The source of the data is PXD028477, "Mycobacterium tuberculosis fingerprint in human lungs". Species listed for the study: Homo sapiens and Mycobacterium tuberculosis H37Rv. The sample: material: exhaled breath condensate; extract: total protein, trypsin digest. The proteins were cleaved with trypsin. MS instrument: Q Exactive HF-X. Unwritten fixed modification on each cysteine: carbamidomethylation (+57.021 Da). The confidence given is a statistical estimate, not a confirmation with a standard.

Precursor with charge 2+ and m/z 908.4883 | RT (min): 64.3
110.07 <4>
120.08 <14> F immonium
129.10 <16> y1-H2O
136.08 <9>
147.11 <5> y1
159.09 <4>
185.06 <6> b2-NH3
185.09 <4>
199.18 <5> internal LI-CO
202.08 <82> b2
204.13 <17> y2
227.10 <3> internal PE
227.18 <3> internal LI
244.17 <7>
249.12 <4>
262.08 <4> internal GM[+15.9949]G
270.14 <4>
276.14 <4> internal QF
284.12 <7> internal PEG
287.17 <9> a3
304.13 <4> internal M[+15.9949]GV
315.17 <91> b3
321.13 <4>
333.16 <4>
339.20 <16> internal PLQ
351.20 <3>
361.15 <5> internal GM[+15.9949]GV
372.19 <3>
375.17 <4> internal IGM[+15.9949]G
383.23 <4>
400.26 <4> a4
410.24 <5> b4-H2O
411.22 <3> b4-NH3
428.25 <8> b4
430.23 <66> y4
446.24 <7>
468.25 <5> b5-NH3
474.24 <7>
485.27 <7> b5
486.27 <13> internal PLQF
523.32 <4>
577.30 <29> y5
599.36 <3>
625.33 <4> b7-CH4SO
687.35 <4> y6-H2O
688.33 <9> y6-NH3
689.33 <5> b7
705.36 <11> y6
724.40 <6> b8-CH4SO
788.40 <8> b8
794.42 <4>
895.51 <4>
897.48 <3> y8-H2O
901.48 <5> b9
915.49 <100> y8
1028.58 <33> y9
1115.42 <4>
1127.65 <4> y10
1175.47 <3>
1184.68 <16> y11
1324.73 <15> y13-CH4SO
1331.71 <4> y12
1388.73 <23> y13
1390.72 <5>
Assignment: SNLIGM[+15.9949]GVIPLQFPEGK
Probability: 0.99
PTMs: oxidation on M6 | Chemical formula: C82H134N20O24S | Monoisotopic mass: 1814.9601 Da | Cleavages seen: 13 of 16 | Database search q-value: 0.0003 | Source protein: Aconitate hydratase A (acn, O53166) | Location: 851-867 | Taxon: Mycobacterium tuberculosis